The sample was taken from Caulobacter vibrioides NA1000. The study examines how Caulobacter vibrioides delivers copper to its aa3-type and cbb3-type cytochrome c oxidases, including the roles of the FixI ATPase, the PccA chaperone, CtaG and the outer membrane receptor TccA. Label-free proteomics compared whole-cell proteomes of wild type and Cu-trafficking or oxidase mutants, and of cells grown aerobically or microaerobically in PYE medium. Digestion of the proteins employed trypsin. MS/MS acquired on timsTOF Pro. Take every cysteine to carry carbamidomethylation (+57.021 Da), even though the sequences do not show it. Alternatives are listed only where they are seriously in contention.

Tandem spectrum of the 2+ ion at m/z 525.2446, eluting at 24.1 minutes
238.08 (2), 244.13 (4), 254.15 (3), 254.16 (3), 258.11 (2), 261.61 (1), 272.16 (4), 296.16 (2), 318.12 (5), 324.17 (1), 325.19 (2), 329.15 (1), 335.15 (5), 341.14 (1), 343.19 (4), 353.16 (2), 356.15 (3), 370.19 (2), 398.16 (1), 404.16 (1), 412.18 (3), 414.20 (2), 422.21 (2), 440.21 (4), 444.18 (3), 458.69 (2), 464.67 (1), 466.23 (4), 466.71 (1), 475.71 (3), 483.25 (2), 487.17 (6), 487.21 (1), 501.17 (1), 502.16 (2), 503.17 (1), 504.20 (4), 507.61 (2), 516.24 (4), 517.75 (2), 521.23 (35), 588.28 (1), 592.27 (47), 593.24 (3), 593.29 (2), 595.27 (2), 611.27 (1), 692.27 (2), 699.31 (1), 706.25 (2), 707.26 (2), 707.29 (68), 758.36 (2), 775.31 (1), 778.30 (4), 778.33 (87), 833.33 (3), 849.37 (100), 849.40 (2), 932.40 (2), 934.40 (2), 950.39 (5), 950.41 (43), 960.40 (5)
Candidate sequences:
1. VTAADAWCR | near certain
Calculated monoisotopic mass: 1048.4760 Da
Mass error: -1.3 ppm
Explained intensity: 81%
Bond coverage: 7 of 8
What each peak is: internal-TAA at 244.13; b3-H2O at 254.15; internal-AAD at 258.11; b3 at 272.16; y2-NH3 at 318.12; b4-H2O at 325.19; y2 at 335.15; b4 at 343.19; y8-H2O++ at 466.71; y8++ at 475.71; y3-NH3 at 504.20; precursor-H2O++ at 516.24; y3 at 521.23; y4 at 592.27; y5 at 707.29; y6 at 778.33; y7 at 849.37; y8-H2O at 932.40; y8 at 950.41